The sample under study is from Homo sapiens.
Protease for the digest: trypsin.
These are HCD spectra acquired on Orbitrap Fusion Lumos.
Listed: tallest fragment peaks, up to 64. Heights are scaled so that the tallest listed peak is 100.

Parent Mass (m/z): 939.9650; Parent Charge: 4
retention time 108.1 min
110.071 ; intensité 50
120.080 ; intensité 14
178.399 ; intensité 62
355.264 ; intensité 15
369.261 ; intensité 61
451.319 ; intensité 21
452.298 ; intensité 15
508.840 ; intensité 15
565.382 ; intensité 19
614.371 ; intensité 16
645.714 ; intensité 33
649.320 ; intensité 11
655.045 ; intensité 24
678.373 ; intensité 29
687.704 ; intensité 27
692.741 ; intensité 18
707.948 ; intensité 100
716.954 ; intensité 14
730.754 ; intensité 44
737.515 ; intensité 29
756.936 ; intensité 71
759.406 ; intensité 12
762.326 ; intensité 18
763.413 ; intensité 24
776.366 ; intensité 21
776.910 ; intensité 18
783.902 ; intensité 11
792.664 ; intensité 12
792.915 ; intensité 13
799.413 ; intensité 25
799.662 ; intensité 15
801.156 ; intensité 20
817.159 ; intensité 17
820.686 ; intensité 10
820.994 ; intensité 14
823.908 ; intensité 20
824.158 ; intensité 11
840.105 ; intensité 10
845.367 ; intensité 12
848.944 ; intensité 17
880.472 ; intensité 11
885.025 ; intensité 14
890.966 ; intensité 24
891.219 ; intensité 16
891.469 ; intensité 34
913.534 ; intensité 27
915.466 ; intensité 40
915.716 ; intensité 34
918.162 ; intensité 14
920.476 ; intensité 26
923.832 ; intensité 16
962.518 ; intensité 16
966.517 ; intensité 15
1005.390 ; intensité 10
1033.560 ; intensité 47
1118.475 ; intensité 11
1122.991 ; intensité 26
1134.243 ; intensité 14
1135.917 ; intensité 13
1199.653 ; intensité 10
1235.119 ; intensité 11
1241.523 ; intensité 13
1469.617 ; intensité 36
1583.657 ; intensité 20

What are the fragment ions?
110.07: immonium H
369.26: b1^2
452.30: b3-H3PO4^2
508.84: b4-H3PO4^2
565.38: b5-H3PO4^2
614.37: b5^2
687.70: b13^3
707.95: b8-H3PO4^2
737.52: b1
756.94: b8^2
762.33: y6
763.41: b15^3
820.99: b10-H3PO4^2
885.03: b11-H3PO4^2
913.53: b12-H3PO4^2
915.47: precursor-H3PO4^4
915.72: precursor-H3PO4^4 iso1
962.52: b12^2
1122.99: y19^2
1241.52: y10
1469.62: y12
1583.66: y13

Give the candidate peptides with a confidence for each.
[TMTpro]-K[TMTpro]PS[Phospho]LIGLDPEQGHLNPMSYTQHC[Carbamidomethyl]ITTM
Estimated confidence: confident, 99%

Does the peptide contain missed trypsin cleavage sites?
No.

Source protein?
Phosphatidylinositol 3,4,5-trisphosphate-dependent Rac exchanger 1 protein (PREX1, Q8TCU6), residues 999 to 1025.

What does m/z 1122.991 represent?
mz=1122.991; ion=y19^2; description=the last 19 residues (PEQGHLNPMSYTQHCITTM), charge 2+